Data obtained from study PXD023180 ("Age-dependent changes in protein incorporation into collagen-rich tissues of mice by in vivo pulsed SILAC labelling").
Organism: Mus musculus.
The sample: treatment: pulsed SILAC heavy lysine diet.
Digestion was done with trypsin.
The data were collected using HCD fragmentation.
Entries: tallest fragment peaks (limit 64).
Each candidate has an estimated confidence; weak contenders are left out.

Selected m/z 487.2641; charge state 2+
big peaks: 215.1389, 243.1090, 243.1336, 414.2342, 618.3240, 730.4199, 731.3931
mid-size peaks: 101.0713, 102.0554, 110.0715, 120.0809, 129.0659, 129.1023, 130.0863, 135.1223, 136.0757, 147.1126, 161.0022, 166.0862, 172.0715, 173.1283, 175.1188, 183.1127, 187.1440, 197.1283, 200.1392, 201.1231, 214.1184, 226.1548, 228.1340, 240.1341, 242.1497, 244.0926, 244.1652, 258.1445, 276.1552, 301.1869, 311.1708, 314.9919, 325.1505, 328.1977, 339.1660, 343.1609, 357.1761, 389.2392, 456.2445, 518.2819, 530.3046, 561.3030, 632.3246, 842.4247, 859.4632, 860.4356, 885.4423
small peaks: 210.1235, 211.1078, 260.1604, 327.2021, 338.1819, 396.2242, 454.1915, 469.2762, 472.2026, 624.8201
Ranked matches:
1. LEVNELEK (prob. 0.99)
Modifications: none
Precursor mass error: +0.9 ppm
Share of listed intensity explained: 43%
Cleavages seen: 7 of 7
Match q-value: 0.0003
Taxon: Mus musculus
Neutral mass: 972.514 Da
Specificity: one end was not made by the enzyme
Ion assignments: 102.0554 (E immonium), 129.1023 (y1-H2O), 130.0863 (y1-NH3), 147.1126 (y1), 215.1389 (a2), 243.1336 (b2), 258.1445 (y2-H2O), 276.1552 (y2), 325.1505 (EVN-H2O internal), 339.1660 (NEL-H2O internal), 343.1609 (EVN internal), 357.1761 (NEL internal), 389.2392 (y3), 456.2445 (b4), 472.2026 (EVNE internal), 518.2819 (y4), 632.3246 (y5), 731.3931 (y6), 842.4247 (y7-H2O), 860.4356 (y7)